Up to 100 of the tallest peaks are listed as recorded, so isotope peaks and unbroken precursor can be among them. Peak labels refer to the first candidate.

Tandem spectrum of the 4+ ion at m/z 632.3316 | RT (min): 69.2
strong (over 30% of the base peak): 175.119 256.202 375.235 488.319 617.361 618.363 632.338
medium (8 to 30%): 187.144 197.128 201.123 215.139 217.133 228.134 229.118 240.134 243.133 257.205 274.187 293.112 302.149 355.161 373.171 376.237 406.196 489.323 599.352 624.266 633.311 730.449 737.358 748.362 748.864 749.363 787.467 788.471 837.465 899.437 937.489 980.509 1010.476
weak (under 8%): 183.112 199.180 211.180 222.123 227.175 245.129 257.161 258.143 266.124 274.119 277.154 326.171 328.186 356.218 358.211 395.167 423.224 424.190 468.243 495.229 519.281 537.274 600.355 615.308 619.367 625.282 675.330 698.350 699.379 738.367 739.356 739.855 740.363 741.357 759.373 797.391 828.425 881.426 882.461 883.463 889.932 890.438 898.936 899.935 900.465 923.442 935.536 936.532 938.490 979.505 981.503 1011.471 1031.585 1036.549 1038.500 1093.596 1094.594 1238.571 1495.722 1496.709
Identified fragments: 175.119 -> y(1)+, 274.187 -> y(2)+, 375.235 -> y(3)+, 488.319 -> y(4)+, 617.361 -> y(5)+, 730.449 -> y(6)+, 787.467 -> y(7)+, 1031.585 -> y(9)+, 258.143 -> b(2)+, 373.171 -> b(3)+, 759.373 -> b(6)+, 1495.722 -> b(12)+, 748.362 -> b(12)++, 898.936 -> b(15)++, 257.161 -> y(2)-NH3+, 358.211 -> y(3)-NH3+, 599.352 -> y(5)-H2O+, 240.134 -> b(2)-H2O+, 355.161 -> b(3)-H2O+, 468.243 -> b(4)-H2O+, 741.357 -> b(6)-H2O+, 675.330 -> b(11)-NH3++, 739.356 -> b(12)-H2O++, 889.932 -> b(15)-H2O++, 183.112 -> int LS-H2O, 187.144 -> int IT-CO, 197.128 -> int IT-H2O, 201.123 -> int LS, 215.139 -> int IT, 217.133 -> int PF-CO, 229.118 -> int DL, 243.133 -> int IE, 245.129 -> int PF, 266.124 -> int H[Carbamidomethyl]A, 274.119 -> int SW, 302.149 -> int PFG, 356.218 -> int IEI, 395.167 -> int H[Carbamidomethyl]AE, 495.229 -> int TQH[Carbamidomethyl]A, 537.274 -> int ITQH[Carbamidomethyl], 376.237 -> y(3)+ isotope, 489.323 -> y(4)+ isotope, 600.355 -> y(5)-H2O+ isotope, 618.363 -> y(5)+ isotope, 619.367 -> y(5)+ 2nd isotope, 739.855 -> b(12)-H2O++ isotope, 740.363 -> b(12)-H2O++ 2nd isotope, 748.864 -> b(12)++ isotope, 749.363 -> b(12)++ 2nd isotope, 788.471 -> y(7)+ isotope, 890.438 -> b(15)-H2O++ isotope, 899.437 -> b(15)++ isotope, 899.935 -> b(15)++ 2nd isotope
Best hit: EKDLSWITQH[Carbamidomethyl]AEPFGIEITVR
Reliability: 0.65
Alternatives: anything else (0.35)
Neutral mass: 2525.297 Da

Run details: The sample under study is from Escherichia coli. Proteolysis: trypsin. Note that the data were acquired on Q Exactive with HCD fragmentation.